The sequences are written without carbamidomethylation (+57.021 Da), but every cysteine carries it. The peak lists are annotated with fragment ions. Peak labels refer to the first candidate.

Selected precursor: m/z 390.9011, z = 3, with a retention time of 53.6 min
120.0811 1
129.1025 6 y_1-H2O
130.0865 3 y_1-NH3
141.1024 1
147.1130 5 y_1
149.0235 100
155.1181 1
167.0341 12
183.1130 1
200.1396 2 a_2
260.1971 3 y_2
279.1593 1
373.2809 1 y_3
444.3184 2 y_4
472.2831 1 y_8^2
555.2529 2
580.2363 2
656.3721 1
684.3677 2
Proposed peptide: NLDRDIALLK
Chance of being right: 90%
Modified residues: none
Molecular formula: C51H91N15O16
Calculated mass: 1169.6768 Da
Share of listed intensity explained: 16%
Cleavages seen: 5 of 9
Peptide ends: one end was not made by the enzyme
Order not shown by the fragments: N1-L2, D3-I6

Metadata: The sample analysed here came from Equus caballus. Experimental condition: material: synovial fluid; extract: ProteoMiner depleted. The digest was prepared with trypsin. Acquisition instrument: Q Exactive.